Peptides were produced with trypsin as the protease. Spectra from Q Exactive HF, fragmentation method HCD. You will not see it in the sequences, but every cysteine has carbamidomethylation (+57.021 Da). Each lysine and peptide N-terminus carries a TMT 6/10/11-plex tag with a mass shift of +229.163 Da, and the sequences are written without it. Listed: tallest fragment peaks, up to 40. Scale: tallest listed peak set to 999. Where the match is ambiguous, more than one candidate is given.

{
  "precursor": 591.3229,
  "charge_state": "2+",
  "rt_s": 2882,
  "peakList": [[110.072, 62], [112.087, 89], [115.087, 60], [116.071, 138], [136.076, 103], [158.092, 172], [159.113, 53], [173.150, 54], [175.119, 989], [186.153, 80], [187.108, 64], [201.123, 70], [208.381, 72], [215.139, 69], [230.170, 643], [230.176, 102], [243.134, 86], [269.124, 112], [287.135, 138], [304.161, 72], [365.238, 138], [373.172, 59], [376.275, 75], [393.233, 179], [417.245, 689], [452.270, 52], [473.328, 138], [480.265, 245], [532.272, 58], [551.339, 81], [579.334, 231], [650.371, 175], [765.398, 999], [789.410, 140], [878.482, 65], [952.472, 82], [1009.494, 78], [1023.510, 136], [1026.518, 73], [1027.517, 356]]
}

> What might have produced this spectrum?
YSVADIER 99%

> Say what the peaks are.
765.398: b5
175.119: y1
417.245: y3
230.170: cleaved tag
480.265: b2
579.334: b3
393.233: b1
650.371: b4
158.092: y1-NH3
789.410: y7
365.238: a1
287.135: y2-NH3
136.076: imm. Y
112.087: imm. R-NH3
243.134: internal IE
551.339: a3
304.161: y2
215.139: internal IE-CO
878.482: b6
187.108: internal SV
373.172: internal SVAD
532.272: y4
159.113: internal SV-CO
452.270: a2

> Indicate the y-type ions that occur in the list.
y1, y2, y3, y4 and y7.

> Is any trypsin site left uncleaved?
No missed cleavages.

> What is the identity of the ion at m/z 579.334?
The peak at m/z 579.334 belongs to b3, i.e. the first 3 residues (YSV), charge 1+.